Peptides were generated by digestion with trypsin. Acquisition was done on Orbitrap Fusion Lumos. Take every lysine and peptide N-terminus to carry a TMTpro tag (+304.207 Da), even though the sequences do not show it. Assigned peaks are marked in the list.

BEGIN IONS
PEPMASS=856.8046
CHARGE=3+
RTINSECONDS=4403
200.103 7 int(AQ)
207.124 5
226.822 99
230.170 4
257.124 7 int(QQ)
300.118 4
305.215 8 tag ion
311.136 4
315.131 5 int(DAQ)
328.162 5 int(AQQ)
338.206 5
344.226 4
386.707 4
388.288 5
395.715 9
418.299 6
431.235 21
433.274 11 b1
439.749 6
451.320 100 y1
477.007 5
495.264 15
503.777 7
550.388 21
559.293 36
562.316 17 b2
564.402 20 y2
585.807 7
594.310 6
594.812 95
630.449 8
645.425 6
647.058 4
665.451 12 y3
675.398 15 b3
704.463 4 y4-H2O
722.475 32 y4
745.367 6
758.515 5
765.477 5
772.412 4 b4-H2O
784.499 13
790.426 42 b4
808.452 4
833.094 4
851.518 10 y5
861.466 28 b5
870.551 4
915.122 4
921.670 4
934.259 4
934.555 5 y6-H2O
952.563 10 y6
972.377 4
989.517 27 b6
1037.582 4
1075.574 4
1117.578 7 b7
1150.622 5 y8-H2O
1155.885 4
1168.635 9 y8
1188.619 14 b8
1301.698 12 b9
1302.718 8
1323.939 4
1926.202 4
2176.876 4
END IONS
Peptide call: QELDAQQALVSETEGTIK
P(correct): 99%
PTMs: only the fixed ones | Elemental formula: C98[13C]14H188N24[15N]4O39 | Monoisotopic mass: 2567.3940 Da | Error: -0.8 ppm | Matched intensity: 47% | Neutral mass: 2567.392 Da | Stretches of unproven order: S11-E12